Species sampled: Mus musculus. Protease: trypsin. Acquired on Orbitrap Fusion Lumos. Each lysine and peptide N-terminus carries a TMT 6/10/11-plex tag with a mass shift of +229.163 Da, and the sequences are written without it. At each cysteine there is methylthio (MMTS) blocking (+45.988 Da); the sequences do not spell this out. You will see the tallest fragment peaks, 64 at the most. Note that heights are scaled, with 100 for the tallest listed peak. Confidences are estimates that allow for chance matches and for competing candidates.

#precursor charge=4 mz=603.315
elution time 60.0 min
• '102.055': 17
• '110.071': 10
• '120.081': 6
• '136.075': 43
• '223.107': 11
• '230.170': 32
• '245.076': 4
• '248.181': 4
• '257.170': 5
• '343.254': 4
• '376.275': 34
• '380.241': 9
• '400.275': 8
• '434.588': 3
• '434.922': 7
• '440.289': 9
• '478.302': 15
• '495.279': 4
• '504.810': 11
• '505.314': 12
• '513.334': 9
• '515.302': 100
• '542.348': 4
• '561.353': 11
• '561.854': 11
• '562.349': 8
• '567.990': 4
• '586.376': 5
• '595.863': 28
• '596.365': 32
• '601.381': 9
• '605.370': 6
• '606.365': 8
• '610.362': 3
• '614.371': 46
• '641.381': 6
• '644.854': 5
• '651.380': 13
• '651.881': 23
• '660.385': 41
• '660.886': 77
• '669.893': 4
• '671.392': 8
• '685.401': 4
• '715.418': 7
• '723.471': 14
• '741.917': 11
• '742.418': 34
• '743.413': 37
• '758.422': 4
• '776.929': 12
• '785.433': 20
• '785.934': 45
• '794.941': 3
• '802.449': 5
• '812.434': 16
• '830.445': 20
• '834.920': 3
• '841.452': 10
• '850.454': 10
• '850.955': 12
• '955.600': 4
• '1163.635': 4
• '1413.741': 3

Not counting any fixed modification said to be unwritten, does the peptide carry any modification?
Yes, it bears phosphorylation on S9.

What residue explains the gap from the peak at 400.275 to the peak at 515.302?
Observed difference: 115.027. Matching residue: aspartate (D). Residue mass: 115.027.

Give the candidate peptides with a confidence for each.
- GLDVESYES[Phospho]LERPLHK | 99%

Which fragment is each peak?
m/z 102.055: E immonium
m/z 110.071: H immonium
m/z 136.075: Y immonium
m/z 230.170: tag ion
m/z 257.170: y2²⁺
m/z 376.275: y1
m/z 400.275: b2
m/z 440.289: y5²⁺
m/z 504.810: y6²⁺
m/z 505.314: y6²⁺ isotope
m/z 513.334: y2
m/z 515.302: b3
m/z 561.353: y7²⁺
m/z 561.854: y7²⁺ isotope
m/z 586.376: a4
m/z 595.863: y8-H3PO4²⁺
m/z 596.365: b4-H2O
m/z 614.371: b4
m/z 644.854: y8²⁺
m/z 660.385: y9-H3PO4²⁺
m/z 715.418: a5
m/z 723.471: y4
m/z 741.917: y10-H3PO4²⁺
m/z 743.413: b5
m/z 785.433: y11-H3PO4²⁺
m/z 802.449: a6
m/z 812.434: b6-H2O
m/z 830.445: b6

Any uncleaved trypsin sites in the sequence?
Zero.

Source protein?
Inactive tyrosine-protein kinase PEAK1 (Peak1, Q69Z38), residues 1198 to 1213.

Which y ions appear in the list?
y1, y2, y4, y5, y6, y7 and y8.